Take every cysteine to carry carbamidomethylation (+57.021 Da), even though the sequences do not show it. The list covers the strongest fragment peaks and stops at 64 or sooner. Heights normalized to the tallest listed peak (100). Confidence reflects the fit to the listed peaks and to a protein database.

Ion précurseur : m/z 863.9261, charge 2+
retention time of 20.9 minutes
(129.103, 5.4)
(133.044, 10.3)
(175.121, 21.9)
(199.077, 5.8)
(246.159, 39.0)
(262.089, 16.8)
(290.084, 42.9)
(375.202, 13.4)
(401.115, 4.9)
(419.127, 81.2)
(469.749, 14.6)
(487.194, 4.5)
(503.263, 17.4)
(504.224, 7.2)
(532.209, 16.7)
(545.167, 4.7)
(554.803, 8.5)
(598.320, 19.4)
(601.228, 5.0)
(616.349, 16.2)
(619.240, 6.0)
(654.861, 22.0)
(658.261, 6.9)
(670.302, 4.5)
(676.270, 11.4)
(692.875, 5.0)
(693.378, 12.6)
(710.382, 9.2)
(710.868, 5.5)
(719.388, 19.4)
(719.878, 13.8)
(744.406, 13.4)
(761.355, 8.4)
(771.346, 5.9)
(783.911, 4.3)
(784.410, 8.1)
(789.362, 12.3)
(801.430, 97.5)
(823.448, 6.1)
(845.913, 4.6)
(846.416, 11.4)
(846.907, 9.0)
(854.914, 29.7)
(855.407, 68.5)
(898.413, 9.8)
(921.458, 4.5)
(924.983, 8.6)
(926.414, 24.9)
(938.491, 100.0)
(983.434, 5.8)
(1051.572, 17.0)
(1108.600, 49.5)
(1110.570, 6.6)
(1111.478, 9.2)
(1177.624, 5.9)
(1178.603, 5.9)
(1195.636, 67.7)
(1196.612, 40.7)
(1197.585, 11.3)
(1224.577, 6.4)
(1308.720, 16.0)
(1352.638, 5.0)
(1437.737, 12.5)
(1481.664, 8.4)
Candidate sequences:
* CEELSGLHGQLQEAR, near certain
Mods: only the fixed ones
Chemical formula: C70H115N23O26S
Calculated mass: 1725.8104 Da
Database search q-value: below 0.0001
Protein: Ribosome-binding protein 1 (RRBP1, Q9P2E9)
Location: 933-947
Organism: Homo sapiens
Observed mass: 1725.838 Da
Residues whose order the peaks leave open: none
Peak labels:
(129.103, 5.4) [?]
(133.044, 10.3) [a1+]
(175.121, 21.9) [y1+]
(199.077, 5.8) [?]
(246.159, 39.0) [y2+]
(262.089, 16.8) [a2+]
(290.084, 42.9) [b2+]
(375.202, 13.4) [y3+]
(401.115, 4.9) [b3-H2O+]
(419.127, 81.2) [b3+]
(469.749, 14.6) [y8++]
(487.194, 4.5) [?]
(503.263, 17.4) [y4+]
(504.224, 7.2) [?]
(532.209, 16.7) [b4+]
(545.167, 4.7) [?]
(554.803, 8.5) [y10++]
(598.320, 19.4) [y11++]
(601.228, 5.0) [b5-H2O+]
(616.349, 16.2) [y5+]
(619.240, 6.0) [b5+]
(654.861, 22.0) [y12++]
(658.261, 6.9) [b6-H2O+]
(670.302, 4.5) [?]
(676.270, 11.4) [b6+]
(692.875, 5.0) [?]
(693.378, 12.6) [?]
(710.382, 9.2) [y13-H2O++]
(710.868, 5.5) [y13-NH3++]
(719.388, 19.4) [y13++]
(719.878, 13.8) [?]
(744.406, 13.4) [y6+]
(761.355, 8.4) [a7+]
(771.346, 5.9) [b7-H2O+]
(783.911, 4.3) [y14++]
(784.410, 8.1) [y7-NH3+]
(789.362, 12.3) [b7+]
(801.430, 97.5) [y7+]
(823.448, 6.1) [?]
(845.913, 4.6) [?]
(846.416, 11.4) [?]
(846.907, 9.0) [?]
(854.914, 29.7) [p-H2O++]
(855.407, 68.5) [p-NH3++]
(898.413, 9.8) [a8+]
(921.458, 4.5) [y8-NH3+]
(924.983, 8.6) [?]
(926.414, 24.9) [b8+]
(938.491, 100.0) [y8+]
(983.434, 5.8) [b9+]
(1051.572, 17.0) [y9+]
(1108.600, 49.5) [y10+]
(1110.570, 6.6) [?]
(1111.478, 9.2) [?]
(1177.624, 5.9) [y11-H2O+]
(1178.603, 5.9) [y11-NH3+]
(1195.636, 67.7) [y11+]
(1196.612, 40.7) [?]
(1197.585, 11.3) [?]
(1224.577, 6.4) [b11+]
(1308.720, 16.0) [y12+]
(1352.638, 5.0) [b12+]
(1437.737, 12.5) [?]
(1481.664, 8.4) [?]

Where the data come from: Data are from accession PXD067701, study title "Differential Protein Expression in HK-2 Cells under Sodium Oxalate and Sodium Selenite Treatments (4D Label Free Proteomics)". The sample is from Homo sapiens. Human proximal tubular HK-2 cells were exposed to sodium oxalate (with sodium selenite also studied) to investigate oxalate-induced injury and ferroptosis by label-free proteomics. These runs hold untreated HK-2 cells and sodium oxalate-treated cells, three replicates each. The digest was prepared with trypsin. MS/MS on Q Exactive, fragmentation by HCD.